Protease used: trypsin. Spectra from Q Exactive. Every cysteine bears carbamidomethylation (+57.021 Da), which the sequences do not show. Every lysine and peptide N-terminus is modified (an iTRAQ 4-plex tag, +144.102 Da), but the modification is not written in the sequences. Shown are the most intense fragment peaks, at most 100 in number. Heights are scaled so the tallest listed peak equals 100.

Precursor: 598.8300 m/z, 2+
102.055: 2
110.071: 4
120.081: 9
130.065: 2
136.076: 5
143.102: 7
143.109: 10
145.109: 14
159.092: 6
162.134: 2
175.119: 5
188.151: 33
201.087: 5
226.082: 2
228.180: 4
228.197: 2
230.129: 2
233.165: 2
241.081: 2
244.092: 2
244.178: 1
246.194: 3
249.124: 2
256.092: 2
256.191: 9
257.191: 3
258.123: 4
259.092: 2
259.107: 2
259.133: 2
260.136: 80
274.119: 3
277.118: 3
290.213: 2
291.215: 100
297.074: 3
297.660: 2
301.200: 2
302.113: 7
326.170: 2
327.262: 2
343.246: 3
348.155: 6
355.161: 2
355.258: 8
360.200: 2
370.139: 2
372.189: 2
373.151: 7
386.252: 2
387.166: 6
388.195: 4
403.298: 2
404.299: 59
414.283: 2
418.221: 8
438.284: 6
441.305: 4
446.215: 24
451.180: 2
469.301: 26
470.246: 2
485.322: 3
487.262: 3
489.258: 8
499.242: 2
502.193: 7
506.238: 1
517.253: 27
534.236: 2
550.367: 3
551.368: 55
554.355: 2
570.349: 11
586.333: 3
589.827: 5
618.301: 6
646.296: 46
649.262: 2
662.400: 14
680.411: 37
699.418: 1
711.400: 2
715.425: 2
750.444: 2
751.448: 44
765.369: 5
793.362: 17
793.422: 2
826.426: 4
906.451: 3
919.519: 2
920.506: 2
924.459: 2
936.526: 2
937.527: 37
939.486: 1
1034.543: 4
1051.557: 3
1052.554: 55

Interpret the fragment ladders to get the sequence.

Precursor (2+) at m/z 598.8300: neutral mass 1195.645 Da.

From the C-terminus, the y series, with water plus one proton (19.018) as its origin:
y1 291.215: +272.197 = K(+144.10)
y2 404.299: +113.084 = L/I
y3 551.368: +147.069 = F
y4 680.411: +129.043 = E
y5 751.448: +71.037 = A
y6 937.527: +186.079 = W
From the last y ion to the whole peptide (MH+): 259.13 = D with the terminal +144.10

b series (read from the N-terminus; start 1.007, a proton):
b1 260.136: +259.129 = D with the terminal +144.10
b2 446.215: +186.079 = W
b3 517.253: +71.038 = A
b4 646.296: +129.043 = E
b5 793.362: +147.066 = F
b6 906.451: +113.089 = L/I
Between the last b ion and the whole peptide (MH+ - H2O): 272.19 = K(+144.10)

The peptide assignment is DWAEFLK, for which the calculated mass is 1195.648 Da. These steps cannot tell L from I.

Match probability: 99%
Ion assignments: 291.215 y(1), 260.136 b(1), 404.299 y(2), 551.368 y(3), 646.296 b(4), 751.448 y(5), 937.527 y(6), 680.411 y(4), 517.253 b(3), 446.215 b(2), 793.362 b(5), 145.109 intact tag, 662.400 y(4)-18, 120.081 immonium F, 489.258 a(3), 418.221 a(2), 387.166 int. WAE, 348.155 int. AEF, 159.092 immonium W, 618.301 a(4), 765.369 a(5), 589.827 p-18^2, 201.087 int. AE, 258.123 int. WA, 906.451 b(6), 277.118 int. EF, 534.236 int. WAEF, 919.519 y(6)-18, 230.129 int. WA-28, 920.506 y(6)-17, 259.107 int. EF-18, 249.124 int. EF-28, 499.242 b(3)-18, 102.055 immonium E